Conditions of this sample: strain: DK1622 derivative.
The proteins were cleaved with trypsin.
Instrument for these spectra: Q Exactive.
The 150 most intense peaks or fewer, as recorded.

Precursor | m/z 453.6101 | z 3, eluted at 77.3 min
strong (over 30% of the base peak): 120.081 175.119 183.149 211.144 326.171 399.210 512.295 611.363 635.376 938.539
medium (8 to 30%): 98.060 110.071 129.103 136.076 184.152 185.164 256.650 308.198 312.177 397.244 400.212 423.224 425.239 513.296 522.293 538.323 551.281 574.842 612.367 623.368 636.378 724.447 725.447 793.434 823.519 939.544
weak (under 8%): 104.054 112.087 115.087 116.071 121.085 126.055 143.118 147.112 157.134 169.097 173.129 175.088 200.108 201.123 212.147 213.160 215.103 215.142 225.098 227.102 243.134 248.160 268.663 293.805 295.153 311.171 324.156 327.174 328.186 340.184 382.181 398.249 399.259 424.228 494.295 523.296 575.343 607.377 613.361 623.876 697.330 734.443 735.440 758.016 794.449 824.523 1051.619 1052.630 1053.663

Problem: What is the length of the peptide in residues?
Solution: Residue count: 12.

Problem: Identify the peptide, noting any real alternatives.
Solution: LPPLDVLVISHR [99%]

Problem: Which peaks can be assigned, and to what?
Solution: immonium H = 110.071; immonium R-NH3 = 112.087; internal IS-CO = 173.129; y1 = 175.119; a2 = 183.149; a2 M+1 = 184.152; internal VL-CO = 185.164; y3++ = 200.108; internal IS = 201.123; b2 = 211.144; b2 M+1 = 212.147; internal VL = 213.160; internal DV = 215.103; internal SH = 225.098; y4++ = 256.650; y2-NH3 = 295.153; b3 = 308.198; y2 = 312.177; internal PLD = 326.171; internal PLD M+1 = 327.174; internal LDV = 328.186; y3-NH3 = 382.181; y3 = 399.210; y3 M+1 = 400.212; internal PPLD = 423.224; internal PPLD M+1 = 424.228; internal PLDV = 425.239; y4 = 512.295; y4 M+1 = 513.296; internal PPLDV = 522.293; internal PPLDV M+1 = 523.296; internal PLDVL = 538.323; y10++ = 574.842; y10++ M+1 = 575.343; a6 = 607.377; y5 = 611.363; y5 M+1 = 612.367; y11++ = 623.368; b6 = 635.376; b6 M+1 = 636.378; y6 = 724.447; y6 M+1 = 725.447; y7 = 823.519; y7 M+1 = 824.523; y8 = 938.539; y8 M+1 = 939.544; y9 = 1051.619; y9 M+1 = 1052.630